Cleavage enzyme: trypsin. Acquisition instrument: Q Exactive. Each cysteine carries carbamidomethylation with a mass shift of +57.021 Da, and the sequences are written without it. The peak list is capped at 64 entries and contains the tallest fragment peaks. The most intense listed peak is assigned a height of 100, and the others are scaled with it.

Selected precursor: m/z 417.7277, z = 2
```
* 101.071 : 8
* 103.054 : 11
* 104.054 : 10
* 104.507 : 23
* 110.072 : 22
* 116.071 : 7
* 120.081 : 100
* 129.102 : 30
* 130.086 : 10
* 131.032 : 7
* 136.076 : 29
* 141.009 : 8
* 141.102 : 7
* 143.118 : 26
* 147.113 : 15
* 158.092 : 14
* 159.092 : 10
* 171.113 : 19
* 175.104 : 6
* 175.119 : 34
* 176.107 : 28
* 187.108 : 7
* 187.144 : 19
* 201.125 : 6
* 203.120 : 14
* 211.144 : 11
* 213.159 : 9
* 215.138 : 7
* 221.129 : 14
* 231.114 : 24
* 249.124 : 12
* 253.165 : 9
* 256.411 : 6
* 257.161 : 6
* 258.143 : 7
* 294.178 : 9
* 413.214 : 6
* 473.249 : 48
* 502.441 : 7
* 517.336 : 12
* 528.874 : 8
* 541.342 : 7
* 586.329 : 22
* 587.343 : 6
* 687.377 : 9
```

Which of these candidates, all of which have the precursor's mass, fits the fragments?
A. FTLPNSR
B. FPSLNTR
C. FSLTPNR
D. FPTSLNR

Best fit: A
Matched b and y ion counts: 5 for A, 2 for B, 2 for C and 2 for D.

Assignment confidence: firm, 98%
Fragment matches: 120.08: F immonium; 158.09: y1-NH3; 175.12: y1; 221.13: a2; 231.11: b2-H2O; 249.12: b2; 473.25: y4; 586.33: y5; 687.38: y6